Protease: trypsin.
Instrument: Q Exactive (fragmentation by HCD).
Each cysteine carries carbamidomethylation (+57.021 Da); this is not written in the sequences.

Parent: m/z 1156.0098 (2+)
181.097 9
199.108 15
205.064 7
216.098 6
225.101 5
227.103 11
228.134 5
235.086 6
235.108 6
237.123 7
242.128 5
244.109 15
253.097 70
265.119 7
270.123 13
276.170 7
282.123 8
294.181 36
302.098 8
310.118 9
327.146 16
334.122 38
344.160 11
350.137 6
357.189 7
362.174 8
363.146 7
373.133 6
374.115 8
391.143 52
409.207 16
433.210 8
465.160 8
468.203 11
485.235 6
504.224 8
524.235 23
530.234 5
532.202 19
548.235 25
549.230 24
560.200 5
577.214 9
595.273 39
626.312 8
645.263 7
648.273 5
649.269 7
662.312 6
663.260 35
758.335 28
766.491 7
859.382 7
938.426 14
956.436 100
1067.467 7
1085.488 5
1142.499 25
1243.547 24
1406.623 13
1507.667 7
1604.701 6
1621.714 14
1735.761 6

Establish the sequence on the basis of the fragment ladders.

Precursor m/z 1156.0098 at 2+ works out to 2310.005 Da neutral mass.

y series, read from the C-terminus, starting from water plus a proton (19.018):
y2 294.181: +275.163 = perhaps F + K (order unknown)
y3 409.207: +115.026 = D
y4 524.235: +115.028 = D
y5 595.273: +71.038 = A
y6 758.335: +163.062 = Y
y7 859.382: +101.047 = T
y8 956.436: +97.054 = P
y9 1085.488: +129.052 = E
y10 1142.499: +57.011 = G
y11 1243.547: +101.048 = T
y12 1406.623: +163.076 = Y
y13 1507.667: +101.044 = T
y14 1621.714: +114.047 = N
From: last y ion; to: whole peptide (MH+); difference: 689.30 = a gap, not read here

b series read N-terminus first; origin at a proton (1.007):
b2 334.122: +333.115 = perhaps M(+15.99) + W (order unknown)
b3 391.143: +57.021 = G

Joining the ladders at b 391.143 and y 1621.714: 299.16 = perhaps L/I + W (order unknown)

Reading, N- to C-terminus: (333.115 Da)G(299.16 Da)NTYTGEPTYADD(275.163 Da) (unresolved stretches are given as masses).

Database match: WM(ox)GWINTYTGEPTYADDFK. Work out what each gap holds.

WM(ox) weighs 333.115, for the gap of 333.115.
WI weighs 299.163, for the gap of 299.16.
FK weighs 275.163, for the gap of 275.163.
Whole peptide: calculated 2309.994 Da, measured 2310.005.

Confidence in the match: very high
Peak labels:
294.181  y2
409.207  y3
524.235  y4
595.273  y5
758.335  y6
859.382  y7
956.436  y8
1085.488  y9
1142.499  y10
1243.547  y11
1406.623  y12
1507.667  y13
1621.714  y14
334.122  b2
391.143  b3
276.170  y2-H2O
938.426  y8-H2O
1067.467  y9-H2O
270.123  b2-CH4SO
327.146  b3-CH4SO
373.133  b3-H2O
626.312  b5-CH4SO
363.146  a3
181.097  int(PT-H2O)
199.108  int(PT)
205.064  int(M(ox)G)
216.098  int(NT)
227.103  int(EP)
228.134  int(IN)
235.108  int(YA)
237.123  int(TY-CO)
244.109  int(GW)
265.119  int(TY)
302.098  int(ADD)
344.160  int(PTY-H2O)
350.137  int(YAD)
357.189  int(GWI)
362.174  int(PTY)
433.210  int(PTYA)
465.160  int(YADD)
504.224  int(M(ox)GWI)
548.235  int(PTYAD)
663.260  int(PTYADD)